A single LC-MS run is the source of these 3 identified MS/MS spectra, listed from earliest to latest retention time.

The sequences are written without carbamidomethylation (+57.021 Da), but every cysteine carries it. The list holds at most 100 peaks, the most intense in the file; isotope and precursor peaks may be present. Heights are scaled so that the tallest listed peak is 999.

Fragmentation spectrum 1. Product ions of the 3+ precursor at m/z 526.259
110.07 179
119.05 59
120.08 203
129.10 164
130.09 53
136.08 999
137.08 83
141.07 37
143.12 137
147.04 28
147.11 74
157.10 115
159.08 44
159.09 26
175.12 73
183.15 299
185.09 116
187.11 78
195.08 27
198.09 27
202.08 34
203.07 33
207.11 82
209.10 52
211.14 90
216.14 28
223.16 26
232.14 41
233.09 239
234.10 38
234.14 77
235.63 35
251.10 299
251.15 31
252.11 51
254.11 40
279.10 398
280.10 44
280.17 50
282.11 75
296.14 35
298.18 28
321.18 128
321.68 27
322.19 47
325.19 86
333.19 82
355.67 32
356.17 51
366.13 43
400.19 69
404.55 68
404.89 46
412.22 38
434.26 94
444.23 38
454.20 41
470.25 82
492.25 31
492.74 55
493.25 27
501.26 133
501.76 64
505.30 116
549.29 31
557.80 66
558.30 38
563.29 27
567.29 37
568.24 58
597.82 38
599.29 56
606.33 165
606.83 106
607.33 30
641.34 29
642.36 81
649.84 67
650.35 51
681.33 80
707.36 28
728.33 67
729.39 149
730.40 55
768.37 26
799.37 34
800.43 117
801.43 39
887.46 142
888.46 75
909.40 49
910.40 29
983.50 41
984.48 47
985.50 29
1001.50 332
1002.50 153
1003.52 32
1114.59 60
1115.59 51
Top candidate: YDSPINSASHALSSK - 99%
Assigned peaks: 110.07 Imm-H; 129.10 y1-H2O; 130.09 y1-NH3; 136.08 Imm-Y; 137.08 Imm-Y M+1; 141.07 int. SA-H2O; 147.11 y1; 157.10 int. SP-CO; 159.08 int. SA; 183.15 int. PI-CO; 185.09 int. SP; 202.08 int. NS; 203.07 int. DS; 209.10 int. HA; 211.14 int. PI; 216.14 y2-H2O; 234.14 y2; 251.10 a2; 252.11 a2 M+1; 279.10 b2; 280.10 b2 M+1; 280.17 int. SPI-H2O; 296.14 int. ASH; 298.18 int. SPI; 321.18 y3; 321.68 y6 2+; 322.19 int. HAL; 325.19 int. PIN; 366.13 b3; 404.55 y12 3+; 404.89 y12 3+ M+1; 412.22 int. SPIN; 434.26 y4; 444.23 y9 2+; 492.25 y10-H2O 2+; 492.74 y10-NH3 2+; 493.25 y10-NH3 2+ M+1; 501.26 y10 2+; 501.76 y10 2+ M+1; 505.30 y5; 549.29 y11-NH3 2+; 557.80 y11 2+; 558.30 y11 2+ M+1; 606.33 y12 2+; 606.83 y12 2+ M+1; 607.33 y12 2+ M+2; 642.36 y6; 649.84 y13 2+; 650.35 y13 2+ M+1; 707.36 y14 2+; 729.39 y7; 730.40 y7 M+1; 800.43 y8; 801.43 y8 M+1; 887.46 y9; 888.46 y9 M+1; 983.50 y10-H2O; 984.48 y10-NH3; 1001.50 y10; 1002.50 y10 M+1; 1114.59 y11; 1115.59 y11 M+1

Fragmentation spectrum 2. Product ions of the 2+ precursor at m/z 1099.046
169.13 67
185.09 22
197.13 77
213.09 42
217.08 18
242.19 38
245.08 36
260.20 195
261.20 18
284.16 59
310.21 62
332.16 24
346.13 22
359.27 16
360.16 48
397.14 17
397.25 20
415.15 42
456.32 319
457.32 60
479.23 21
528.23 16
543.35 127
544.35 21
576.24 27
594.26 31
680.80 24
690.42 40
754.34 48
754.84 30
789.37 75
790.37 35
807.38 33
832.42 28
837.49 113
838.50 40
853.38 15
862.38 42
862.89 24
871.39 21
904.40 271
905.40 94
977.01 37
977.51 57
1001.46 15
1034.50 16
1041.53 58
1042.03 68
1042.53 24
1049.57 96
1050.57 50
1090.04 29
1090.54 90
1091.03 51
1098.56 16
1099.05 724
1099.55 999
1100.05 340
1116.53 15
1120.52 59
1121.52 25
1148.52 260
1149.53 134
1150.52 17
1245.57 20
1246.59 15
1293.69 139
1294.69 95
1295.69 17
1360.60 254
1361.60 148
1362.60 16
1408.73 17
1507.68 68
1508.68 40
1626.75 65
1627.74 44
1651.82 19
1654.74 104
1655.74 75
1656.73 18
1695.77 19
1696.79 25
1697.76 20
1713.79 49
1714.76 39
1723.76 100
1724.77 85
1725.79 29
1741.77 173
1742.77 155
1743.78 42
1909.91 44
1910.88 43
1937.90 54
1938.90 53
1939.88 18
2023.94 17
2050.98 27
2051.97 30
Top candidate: DETSLSRDPFPDFFSPVLK - 99%
Assigned peaks: 169.13 int. PV-CO; 185.09 int. SP; 197.13 int. PV; 213.09 int. DP; 217.08 a2; 242.19 y2-H2O; 245.08 b2; 260.20 y2; 261.20 y2 M+1; 284.16 int. SPV; 310.21 int. PVL; 332.16 int. FSP; 346.13 b3; 359.27 y3; 360.16 int. DPF; 397.25 int. SPVL; 415.15 b4-H2O; 456.32 y4; 457.32 y4 M+1; 479.23 int. FFSP; 528.23 b5-H2O; 543.35 y5; 544.35 y5 M+1; 594.26 int. PDFFS; 680.80 b12 2+; 690.42 y6; 754.34 b13 2+; 754.84 b13 2+ M+1; 789.37 b7; 790.37 b7 M+1; 837.49 y7; 862.38 b15-H2O 2+; 862.89 b15-H2O 2+ M+1; 871.39 b15 2+; 904.40 b8; 905.40 b8 M+1; 977.01 y17 2+; 977.51 y17 2+ M+1; 1001.46 b9; 1041.53 y18 2+; 1042.03 y18 2+ M+1; 1042.53 y18 2+ M+2; 1049.57 y9; 1050.57 y9 M+1; 1090.04 precursor-H2O 2+; 1090.54 precursor-NH3 2+; 1099.05 precursor 2+; 1099.55 precursor 2+ M+1; 1100.05 precursor 2+ M+2; 1120.52 a10; 1121.52 a10 M+1; 1148.52 b10; 1149.53 b10 M+1; 1150.52 b10 M+2; 1245.57 b11; 1293.69 y11; 1294.69 y11 M+1; 1295.69 y11 M+2; 1360.60 b12; 1361.60 b12 M+1; 1362.60 b12 M+2; 1408.73 y12; 1507.68 b13; 1508.68 b13 M+1; 1626.75 a14; 1627.74 a14 M+1; 1654.74 b14; 1655.74 b14 M+1; 1713.79 a15; 1723.76 b15-H2O; 1724.77 b15-H2O M+1; 1741.77 b15; 1742.77 b15 M+1; 1743.78 b15 M+2; 1909.91 a17; 1937.90 b17; 1938.90 b17 M+1; 2050.98 b18; 2051.97 b18 M+1

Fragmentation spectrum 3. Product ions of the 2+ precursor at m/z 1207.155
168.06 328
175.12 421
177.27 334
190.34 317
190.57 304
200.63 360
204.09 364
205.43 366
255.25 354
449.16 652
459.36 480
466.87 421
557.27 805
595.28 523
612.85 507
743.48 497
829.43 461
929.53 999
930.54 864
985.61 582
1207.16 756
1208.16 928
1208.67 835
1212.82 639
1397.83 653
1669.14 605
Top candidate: [Gln->pyro-Glu]-QFLGQMSQLNQLLGEVKDLLR - 90%
Assigned peaks: 175.12 y1; 557.27 b5; 743.48 y6; 929.53 y8; 930.54 y8 M+1; 1207.16 precursor 2+; 1397.83 y12

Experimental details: The biological source of the sample is Sus scrofa domesticus. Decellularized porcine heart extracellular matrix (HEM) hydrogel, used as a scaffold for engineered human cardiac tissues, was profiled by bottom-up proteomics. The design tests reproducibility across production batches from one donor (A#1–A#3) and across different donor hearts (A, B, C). The digest was prepared with trypsin. Mass spectrometer: Q Exactive HF. Fragmentation method: HCD.